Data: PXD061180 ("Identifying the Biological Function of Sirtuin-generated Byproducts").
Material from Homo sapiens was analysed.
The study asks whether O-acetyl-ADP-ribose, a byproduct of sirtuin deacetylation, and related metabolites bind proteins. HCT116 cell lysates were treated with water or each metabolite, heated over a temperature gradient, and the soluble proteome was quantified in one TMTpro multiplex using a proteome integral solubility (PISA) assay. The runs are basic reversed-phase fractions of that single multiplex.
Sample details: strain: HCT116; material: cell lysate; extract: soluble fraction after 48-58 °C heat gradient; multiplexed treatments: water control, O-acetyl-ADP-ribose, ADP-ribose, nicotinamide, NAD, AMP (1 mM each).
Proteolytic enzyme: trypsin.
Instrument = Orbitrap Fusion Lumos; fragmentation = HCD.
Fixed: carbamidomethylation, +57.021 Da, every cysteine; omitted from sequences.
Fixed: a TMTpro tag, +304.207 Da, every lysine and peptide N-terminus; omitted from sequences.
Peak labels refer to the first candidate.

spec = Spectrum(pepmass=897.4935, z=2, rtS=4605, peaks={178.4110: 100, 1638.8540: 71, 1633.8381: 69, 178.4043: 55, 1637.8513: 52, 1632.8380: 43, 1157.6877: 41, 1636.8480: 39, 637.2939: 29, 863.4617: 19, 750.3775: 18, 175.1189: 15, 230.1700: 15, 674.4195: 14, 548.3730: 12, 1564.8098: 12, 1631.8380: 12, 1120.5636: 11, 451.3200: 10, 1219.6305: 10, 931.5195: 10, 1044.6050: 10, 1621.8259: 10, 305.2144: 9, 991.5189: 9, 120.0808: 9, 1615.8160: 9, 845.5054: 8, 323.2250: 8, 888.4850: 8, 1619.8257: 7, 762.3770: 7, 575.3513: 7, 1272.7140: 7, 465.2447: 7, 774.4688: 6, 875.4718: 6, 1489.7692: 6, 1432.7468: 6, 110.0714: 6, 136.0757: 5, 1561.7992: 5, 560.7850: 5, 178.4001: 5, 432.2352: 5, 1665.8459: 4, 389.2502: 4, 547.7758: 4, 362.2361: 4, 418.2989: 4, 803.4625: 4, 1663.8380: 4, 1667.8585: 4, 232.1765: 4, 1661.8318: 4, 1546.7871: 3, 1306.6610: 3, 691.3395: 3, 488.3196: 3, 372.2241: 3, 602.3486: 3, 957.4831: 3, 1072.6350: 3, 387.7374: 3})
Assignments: y1 = 175.1189; y3 = 389.2502; y4 = 488.3196; y5 = 575.3513; y6 = 674.4195; y7 = 803.4625; y8 = 931.5195; y9 = 1044.6050; y10 = 1157.6877; y11 = 1272.7140; y12 = 1432.7468; b1 = 362.2361; b3 = 637.2939; b4 = 750.3775; b5 = 863.4617; b6 = 991.5189; b7 = 1120.5636; b8 = 1219.6305; b9 = 1306.6610; y3-NH3 = 372.2241; prec-H2O 2+ = 888.4850; tag ion = 305.2144
Leading candidate: GCDLLQEVSVTIR
Posterior probability: 0.99
Other candidates: n/a
Mods: only the fixed ones
Molecular formula: C70[13C]7H133N19[15N]2O25S
Calculated mass: 1792.9678 Da
Mass error: +2.6 ppm
Explained intensity: 27%
Protein: Dual E2 ubiquitin-conjugating enzyme/E3 ubiquitin-protein ligase BIRC6 (BIRC6, Q9NR09)
Species: Homo sapiens
Stretches of unproven order: T11-I12